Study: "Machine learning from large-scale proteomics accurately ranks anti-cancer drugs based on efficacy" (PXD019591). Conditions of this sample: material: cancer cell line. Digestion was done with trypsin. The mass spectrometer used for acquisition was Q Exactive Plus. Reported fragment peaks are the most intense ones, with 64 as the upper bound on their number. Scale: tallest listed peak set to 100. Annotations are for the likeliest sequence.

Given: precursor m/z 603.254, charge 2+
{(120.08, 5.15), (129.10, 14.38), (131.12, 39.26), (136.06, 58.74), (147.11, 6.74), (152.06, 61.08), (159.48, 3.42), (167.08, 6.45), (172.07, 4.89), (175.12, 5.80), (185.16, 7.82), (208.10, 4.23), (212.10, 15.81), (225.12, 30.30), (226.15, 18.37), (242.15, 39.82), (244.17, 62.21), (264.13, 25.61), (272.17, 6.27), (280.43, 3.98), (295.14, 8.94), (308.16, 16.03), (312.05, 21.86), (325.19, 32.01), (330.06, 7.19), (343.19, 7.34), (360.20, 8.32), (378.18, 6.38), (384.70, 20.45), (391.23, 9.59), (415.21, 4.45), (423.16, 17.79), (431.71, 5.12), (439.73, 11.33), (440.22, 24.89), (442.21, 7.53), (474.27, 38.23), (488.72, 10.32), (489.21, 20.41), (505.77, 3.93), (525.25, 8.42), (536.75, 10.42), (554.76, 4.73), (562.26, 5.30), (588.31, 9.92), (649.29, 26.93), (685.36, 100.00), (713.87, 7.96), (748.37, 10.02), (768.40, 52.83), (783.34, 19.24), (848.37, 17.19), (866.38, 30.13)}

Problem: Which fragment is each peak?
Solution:
147.11 → y1 +K
244.17 → y2 +P
391.23 → y3 +F
783.34 → y6 +PNT(+79.97)
242.15 → b2 +LQ
423.16 → b3 +T(+79.97)
129.10 → y1-H2O
226.15 → y2-H2O
474.27 → y4-H3PO4
588.31 → y5-H3PO4
685.36 → y6-H3PO4
343.19 → y6-H3PO4²⁺
866.38 → y7-H3PO4
225.12 → b2-NH3
325.19 → b3-H3PO4
212.10 → internal-PN
120.08 → immonium F

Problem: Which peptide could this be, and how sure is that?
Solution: LQT(+79.97)PNT(+79.97)FPK
Assignment confidence: confident, 99%

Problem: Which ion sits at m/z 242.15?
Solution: For m/z 242.15, the assignment is b2: the first 2 residues (LQ), charge 1+.